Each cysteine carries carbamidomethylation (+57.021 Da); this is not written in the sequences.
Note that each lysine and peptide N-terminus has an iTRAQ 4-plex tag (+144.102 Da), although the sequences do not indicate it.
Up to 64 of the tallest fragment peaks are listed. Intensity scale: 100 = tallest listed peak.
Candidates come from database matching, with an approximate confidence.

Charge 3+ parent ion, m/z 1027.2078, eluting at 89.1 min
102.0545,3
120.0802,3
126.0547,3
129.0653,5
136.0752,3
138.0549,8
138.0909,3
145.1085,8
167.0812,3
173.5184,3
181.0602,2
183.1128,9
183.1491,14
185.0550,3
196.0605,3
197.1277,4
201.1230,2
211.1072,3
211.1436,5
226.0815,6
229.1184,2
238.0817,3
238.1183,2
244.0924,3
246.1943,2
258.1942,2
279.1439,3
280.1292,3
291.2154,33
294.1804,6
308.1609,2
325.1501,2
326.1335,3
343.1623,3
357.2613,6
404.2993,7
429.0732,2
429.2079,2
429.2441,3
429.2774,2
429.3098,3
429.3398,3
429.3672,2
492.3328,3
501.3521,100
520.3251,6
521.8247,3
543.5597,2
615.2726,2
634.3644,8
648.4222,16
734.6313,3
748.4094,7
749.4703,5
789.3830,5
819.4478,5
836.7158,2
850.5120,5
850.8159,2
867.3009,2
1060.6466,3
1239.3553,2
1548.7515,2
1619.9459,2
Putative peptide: IVYNNADGTEINEVEVDPITTFPLK
Est. probability: 99%
Modified residues: only the fixed ones | Monoisotopic mass: 3078.6005 Da | Precursor mass error: +0.4 ppm | Explained intensity: 70% | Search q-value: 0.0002 | Observed mass: 3078.602 Da | Residues whose order the peaks leave open: D7-D17, P18-I19
Peak assignments: 102.0545 is imm(E), 120.0802 is imm(F), 136.0752 is imm(Y), 145.1085 is tag ion, 183.1491 is int PI-CO, 201.1230 is int EV-CO, 211.1072 is int EV-H2O, 211.1436 is int PI, 226.0815 is int NE-H2O, 229.1184 is int EV, 244.0924 is int NE, 258.1942 is b1, 291.2154 is y1, 325.1501 is int NEV-H2O, 343.1623 is int NEV, 357.2613 is b2, 404.2993 is y2, 492.3328 is a3, 501.3521 is y3, 520.3251 is b3, 521.8247 is y8-H2O 2+, 634.3644 is b4, 648.4222 is y4, 748.4094 is b5, 749.4703 is y5, 819.4478 is b6, 850.5120 is y6, 1060.6466 is y8

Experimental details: This one is from Homo sapiens. Pooled tissue disrupted in liquid nitrogen, lysed in 0.5% SDS/100 mM TEAB, BCA assay; serum pooled and depleted with MARS-14 column; iTRAQ labelling; LC-MS/MS on LTQ Orbitrap. Sample conditions: material: brain vessel tissue; groups in itraq mix: control and three intracranial aneurysm subgroups (pooled). Proteolytic enzyme: trypsin. MS/MS on LTQ Orbitrap, fragmentation by HCD.